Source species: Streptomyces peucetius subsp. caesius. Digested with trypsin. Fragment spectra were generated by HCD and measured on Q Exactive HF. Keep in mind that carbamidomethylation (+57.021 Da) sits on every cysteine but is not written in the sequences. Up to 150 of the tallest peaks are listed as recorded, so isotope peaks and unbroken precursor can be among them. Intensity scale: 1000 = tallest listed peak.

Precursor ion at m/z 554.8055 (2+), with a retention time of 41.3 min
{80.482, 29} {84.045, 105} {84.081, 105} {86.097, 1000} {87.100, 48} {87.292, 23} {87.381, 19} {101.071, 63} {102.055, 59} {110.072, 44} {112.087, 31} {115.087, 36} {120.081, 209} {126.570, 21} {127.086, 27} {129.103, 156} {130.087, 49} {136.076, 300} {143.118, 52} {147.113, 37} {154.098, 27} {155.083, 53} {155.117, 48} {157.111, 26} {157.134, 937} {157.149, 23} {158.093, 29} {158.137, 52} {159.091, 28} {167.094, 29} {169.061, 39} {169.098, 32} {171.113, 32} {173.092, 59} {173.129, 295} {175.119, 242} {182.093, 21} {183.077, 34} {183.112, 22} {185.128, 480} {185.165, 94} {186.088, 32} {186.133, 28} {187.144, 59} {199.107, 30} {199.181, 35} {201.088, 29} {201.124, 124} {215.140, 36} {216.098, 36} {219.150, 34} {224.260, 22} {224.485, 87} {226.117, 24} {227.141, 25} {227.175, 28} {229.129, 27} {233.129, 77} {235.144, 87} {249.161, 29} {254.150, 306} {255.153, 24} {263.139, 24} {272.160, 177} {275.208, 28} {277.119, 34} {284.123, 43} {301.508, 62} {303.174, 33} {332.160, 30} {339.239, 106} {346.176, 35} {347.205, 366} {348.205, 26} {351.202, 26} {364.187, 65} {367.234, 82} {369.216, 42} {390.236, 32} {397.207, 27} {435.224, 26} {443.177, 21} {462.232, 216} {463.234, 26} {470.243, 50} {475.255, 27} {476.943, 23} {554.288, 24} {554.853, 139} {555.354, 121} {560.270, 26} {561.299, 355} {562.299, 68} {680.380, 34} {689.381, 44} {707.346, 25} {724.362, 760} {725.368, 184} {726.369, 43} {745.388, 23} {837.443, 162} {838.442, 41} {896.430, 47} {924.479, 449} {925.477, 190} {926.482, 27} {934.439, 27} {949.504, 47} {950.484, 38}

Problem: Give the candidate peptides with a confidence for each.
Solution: ALSLYVDTAR (0.99)

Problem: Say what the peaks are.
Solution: y1+ +R 175.119, y3+ +TA 347.205, y4+ +D 462.232, y5+ +V 561.299, y6+ +Y 724.362, y7+ +L 837.443, y8+ +S 924.479, b2+ +AL 185.128, b3+ +S 272.160, y1-NH3+ 158.093, y2-NH3+ 229.129, b3-H2O+ 254.150, b4-H2O+ 367.234, a2+ 157.134, internal-TA-H2O 155.083, internal-TA 173.092, internal-LS-CO 173.129, internal-LS-H2O 183.112, internal-LS 201.124, internal-YV-CO 235.144, internal-YV 263.139, internal-SLY-H2O 346.176, internal-SLY 364.187, imm. L/I 86.097, imm. R-NH3 112.087, imm. Y 136.076, imm. L/I iso1 87.100, a2+ iso1 158.137, b2+ iso1 186.133, b3-H2O+ iso1 255.153, y3+ iso1 348.205, y4+ iso1 463.234, y5+ iso1 562.299, y6+ iso1 725.368, y6+ iso2 726.369, y7+ iso1 838.442, y8+ iso1 925.477, y8+ iso2 926.482